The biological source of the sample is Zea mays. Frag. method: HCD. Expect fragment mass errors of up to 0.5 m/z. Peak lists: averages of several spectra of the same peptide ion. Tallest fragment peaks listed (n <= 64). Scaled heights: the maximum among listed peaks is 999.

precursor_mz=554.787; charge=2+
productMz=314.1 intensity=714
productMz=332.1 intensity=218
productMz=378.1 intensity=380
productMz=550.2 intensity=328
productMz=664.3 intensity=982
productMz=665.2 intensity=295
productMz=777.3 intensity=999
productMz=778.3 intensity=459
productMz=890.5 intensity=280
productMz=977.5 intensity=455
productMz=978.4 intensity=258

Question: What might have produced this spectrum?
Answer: MSILNTAGSSK [firm]

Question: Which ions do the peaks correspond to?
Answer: 378.1 = y4; 550.2 = y6; 664.3 = y7; 777.3 = y8; 890.5 = y9; 977.5 = y10; 332.1 = b3; 314.1 = b3-H2O; 665.2 = y7 iso1; 778.3 = y8 iso1; 978.4 = y10 iso1

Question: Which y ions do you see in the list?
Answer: y4, y6, y7, y8, y9 and y10.

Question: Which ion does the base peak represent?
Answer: It is y8 at m/z 777.3: the last 8 residues (LNTAGSSK), charge 1+.

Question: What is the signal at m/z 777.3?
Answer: The ion at m/z 777.3 is y8, corresponding to the last 8 residues (LNTAGSSK), charge 1+.